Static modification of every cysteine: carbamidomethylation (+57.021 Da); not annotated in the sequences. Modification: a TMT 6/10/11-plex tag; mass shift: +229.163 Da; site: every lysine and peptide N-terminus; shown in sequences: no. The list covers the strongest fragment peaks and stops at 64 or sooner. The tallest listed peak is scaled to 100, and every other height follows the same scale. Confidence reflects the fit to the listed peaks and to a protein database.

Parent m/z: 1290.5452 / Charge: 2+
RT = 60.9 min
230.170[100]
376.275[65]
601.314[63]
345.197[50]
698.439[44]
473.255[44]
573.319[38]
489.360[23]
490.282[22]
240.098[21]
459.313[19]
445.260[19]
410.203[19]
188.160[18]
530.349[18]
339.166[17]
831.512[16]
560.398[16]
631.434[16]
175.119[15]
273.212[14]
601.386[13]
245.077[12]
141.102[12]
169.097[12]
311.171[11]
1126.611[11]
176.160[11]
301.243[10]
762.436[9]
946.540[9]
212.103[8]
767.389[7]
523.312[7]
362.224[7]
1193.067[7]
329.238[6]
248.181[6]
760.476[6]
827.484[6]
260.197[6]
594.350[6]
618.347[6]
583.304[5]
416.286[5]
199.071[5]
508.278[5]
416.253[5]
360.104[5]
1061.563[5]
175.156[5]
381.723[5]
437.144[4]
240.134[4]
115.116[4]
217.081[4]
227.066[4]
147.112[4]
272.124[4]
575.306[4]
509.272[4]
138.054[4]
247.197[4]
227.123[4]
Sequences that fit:
1) DQQPS[+79.9663]GS[+79.9663]EGEDDDAEAALK [confident]
Modified residues: phosphorylation on S5 and phosphorylation on S7 | Elemental formula: C93[13C]8H162N24[15N]2O48P2 | Monoisotopic mass: 2579.0719 Da | Precursor error: +1.5 ppm | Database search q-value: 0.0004 | From protein: THUMP domain-containing protein 1 (THUMPD1, Q9NXG2) | Location: 82-100 | Order taken from the database: P4-D11
Explained peaks:
230.170[100] = intact tag
376.275[65] = y1
601.314[63] = b3
345.197[50] = b1
698.439[44] = ?
473.255[44] = b2
573.319[38] = a3
489.360[23] = y2
490.282[22] = ?
240.098[21] = ?
459.313[19] = ?
445.260[19] = a2
410.203[19] = ?
188.160[18] = ?
530.349[18] = ?
339.166[17] = ?
831.512[16] = y6
560.398[16] = y3
631.434[16] = y4
175.119[15] = ?
273.212[14] = ?
601.386[13] = ?
245.077[12] = ED internal
141.102[12] = ?
169.097[12] = ?
311.171[11] = ?
1126.611[11] = ?
176.160[11] = ?
301.243[10] = ?
762.436[9] = ?
946.540[9] = y7
212.103[8] = ?
767.389[7] = b5-H3PO4
523.312[7] = ?
362.224[7] = ?
1193.067[7] = ?
329.238[6] = ?
248.181[6] = ?
760.476[6] = y5
827.484[6] = ?
260.197[6] = ?
594.350[6] = ?
618.347[6] = ?
583.304[5] = b3-H2O
416.286[5] = ?
199.071[5] = ?
508.278[5] = ?
416.253[5] = ?
360.104[5] = EDD internal
1061.563[5] = y8
175.156[5] = ?
381.723[5] = ?
437.144[4] = ?
240.134[4] = ?
115.116[4] = ?
217.081[4] = ED-CO internal
227.066[4] = ED-H2O internal
147.112[4] = ?
272.124[4] = AEA internal
575.306[4] = ?
509.272[4] = ?
138.054[4] = ?
247.197[4] = ?
227.123[4] = ?

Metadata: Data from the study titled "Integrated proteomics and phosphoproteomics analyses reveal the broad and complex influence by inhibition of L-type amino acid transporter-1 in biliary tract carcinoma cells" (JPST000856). Species sampled: Homo sapiens. Sample conditions: strain: KKU-100; material: biliary tract cancer cells; extract: IMAC phosphopeptide enrichment. Proteins were cut into peptides with trypsin. Spectra were acquired on Q Exactive.